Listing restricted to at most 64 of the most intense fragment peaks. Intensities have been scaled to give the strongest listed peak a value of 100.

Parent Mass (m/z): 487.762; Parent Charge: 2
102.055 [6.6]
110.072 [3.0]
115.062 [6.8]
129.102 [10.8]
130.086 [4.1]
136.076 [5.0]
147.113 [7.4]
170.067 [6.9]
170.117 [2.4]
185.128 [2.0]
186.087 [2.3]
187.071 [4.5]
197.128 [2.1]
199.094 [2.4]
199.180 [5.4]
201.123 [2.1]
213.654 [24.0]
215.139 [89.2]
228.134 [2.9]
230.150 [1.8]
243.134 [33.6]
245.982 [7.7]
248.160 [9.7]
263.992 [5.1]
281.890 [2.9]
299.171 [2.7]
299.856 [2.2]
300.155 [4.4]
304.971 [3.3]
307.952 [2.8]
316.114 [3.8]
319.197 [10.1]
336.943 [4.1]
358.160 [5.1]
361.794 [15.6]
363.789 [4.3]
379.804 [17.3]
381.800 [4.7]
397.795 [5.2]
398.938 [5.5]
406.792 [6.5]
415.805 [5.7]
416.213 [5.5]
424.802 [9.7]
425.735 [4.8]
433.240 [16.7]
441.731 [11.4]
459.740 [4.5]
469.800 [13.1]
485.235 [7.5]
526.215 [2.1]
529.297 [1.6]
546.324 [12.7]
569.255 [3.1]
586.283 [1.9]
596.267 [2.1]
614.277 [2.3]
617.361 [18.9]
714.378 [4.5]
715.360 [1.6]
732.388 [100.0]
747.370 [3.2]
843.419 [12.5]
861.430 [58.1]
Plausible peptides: {"IEDALNATK": "toss-up", "LEDAINATK": "toss-up"}
I/L variants: identical fragment masses.
Matched peaks (top candidate): y_1 +K 147.113 | y_2 +T 248.160 | y_3 +A 319.197 | y_4 +N 433.240 | y_5 +L 546.324 | y_6 +A 617.361 | y_7 +D 732.388 | y_8 +E 861.430 | b_2 +IE 243.134 | b_3 +D 358.160 | y_1-18 129.102 | y_1-17 130.086 | y_2-18 230.150 | y_4-17 416.213 | y_5-17 529.297 | y_7-18 714.378 | y_7-17 715.360 | y_8-18 843.419 | a_2 215.139 | int AL 185.128 | int NA 186.087 | int DA 187.071 | int LN 228.134 | int ALN 299.171 | int DAL 300.155 | int EDA 316.114 | imm E 102.055

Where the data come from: The sample is from Synechocystis sp. PCC 6803. Experimental condition: strain: PCC 6803 wild type; material: cells; genotype: wild type carrying rhamnose-inducible FLAG-tagged protein plasmid; medium: CD medium, high-density cultivation; time: 24 h after rhamnose induction; extract: anti-FLAG co-immunoprecipitation eluate. enzyme=trypsin. Measured on Q Exactive HF. The peak lists were processed by MaxQuant, which moves fragments of known charge to their 1+ m/z.